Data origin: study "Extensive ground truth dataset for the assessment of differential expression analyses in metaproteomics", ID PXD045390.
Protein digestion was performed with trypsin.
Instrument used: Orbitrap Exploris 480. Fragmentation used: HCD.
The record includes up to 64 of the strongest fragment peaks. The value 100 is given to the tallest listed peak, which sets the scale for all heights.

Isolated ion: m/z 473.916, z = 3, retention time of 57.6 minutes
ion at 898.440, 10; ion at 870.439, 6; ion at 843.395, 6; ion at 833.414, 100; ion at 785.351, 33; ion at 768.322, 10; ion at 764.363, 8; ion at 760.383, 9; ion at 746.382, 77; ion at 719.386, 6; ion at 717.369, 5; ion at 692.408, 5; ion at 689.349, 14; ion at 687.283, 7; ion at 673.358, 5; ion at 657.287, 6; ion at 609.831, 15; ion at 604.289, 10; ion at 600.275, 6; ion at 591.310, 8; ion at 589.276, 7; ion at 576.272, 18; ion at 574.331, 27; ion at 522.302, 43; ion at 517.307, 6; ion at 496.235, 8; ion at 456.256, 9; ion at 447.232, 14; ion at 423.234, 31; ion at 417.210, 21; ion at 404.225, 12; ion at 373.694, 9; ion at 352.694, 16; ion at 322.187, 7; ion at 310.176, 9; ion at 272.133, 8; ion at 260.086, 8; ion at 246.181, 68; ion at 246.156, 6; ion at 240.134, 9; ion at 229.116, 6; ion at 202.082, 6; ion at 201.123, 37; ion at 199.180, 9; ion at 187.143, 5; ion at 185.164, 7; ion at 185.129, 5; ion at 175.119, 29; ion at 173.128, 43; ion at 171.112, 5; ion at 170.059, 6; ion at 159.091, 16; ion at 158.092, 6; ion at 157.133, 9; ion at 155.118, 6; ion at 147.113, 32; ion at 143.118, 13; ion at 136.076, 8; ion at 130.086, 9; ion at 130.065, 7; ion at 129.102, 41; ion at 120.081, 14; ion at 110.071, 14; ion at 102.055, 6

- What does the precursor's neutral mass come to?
  It is 1418.726 Da, since (m/z − 1.00728) × 3 gives that value.

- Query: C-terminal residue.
  Arginine, symbol R.

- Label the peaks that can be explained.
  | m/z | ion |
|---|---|
| 120.081 | imm(F) |
| 158.092 | y_1-NH3 |
| 175.119 | y_1 |
| 202.082 | b_2 |
| 322.187 | y_2 |
| 423.234 | y_3 |
| 522.302 | y_4 |
| 609.831 | y_11++ |
| 657.287 | b_6 |
| 692.408 | y_6 |
| 768.322 | b_8-NH3 |
| 785.351 | b_8 |
| 870.439 | a_9 |
| 898.440 | b_9 |

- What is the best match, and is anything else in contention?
  SNSRPDAGIVTFR
Confidence: almost certain, 99%

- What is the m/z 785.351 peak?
  The ion b_8 gives the peak at m/z 785.351; it corresponds to the first 8 residues (SNSRPDAG), charge 1+.